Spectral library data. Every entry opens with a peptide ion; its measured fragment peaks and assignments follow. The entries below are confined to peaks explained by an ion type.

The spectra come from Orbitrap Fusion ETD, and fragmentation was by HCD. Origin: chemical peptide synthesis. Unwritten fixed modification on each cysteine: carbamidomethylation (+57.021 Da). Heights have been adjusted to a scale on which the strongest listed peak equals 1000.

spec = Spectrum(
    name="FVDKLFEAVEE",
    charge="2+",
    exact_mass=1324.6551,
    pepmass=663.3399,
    Mz=[102.06,120.08,130.05,143.12,148.06,171.11,201.09,201.12,219.15,229.12,244.13,247.15,259.09,261.16,277.10,300.16,348.16,362.18,376.18,390.21,440.23,447.22,461.24,475.76,490.27,585.34,603.36,750.42,851.47,879.47,932.49,950.50,1031.55,1049.57,1079.54,1178.61],
    RelativeIntensity=[141,292,124,54,276,45,31,71,273,144,80,113,1000,35,169,45,51,37,31,28,39,47,80,60,60,69,134,87,30,135,100,434,35,165,78,34],
    assignment=["E immonium","F immonium","y1-H2O","internal-AV-CO","y1","internal-AV","internal-EA","internal-VE-CO","a2","internal-VE","internal-DK","b2","y2-H2O","internal-LF","y2","internal-EAV","internal-FEA","b3","y3","internal-LFE","b7^2","y4","internal-LFEA","b8^2","b4","b5-H2O","b5","b6","a7","b7","b8-H2O","b8","b9-H2O","b9","y9","b10"]
)
Estimated probability: 99%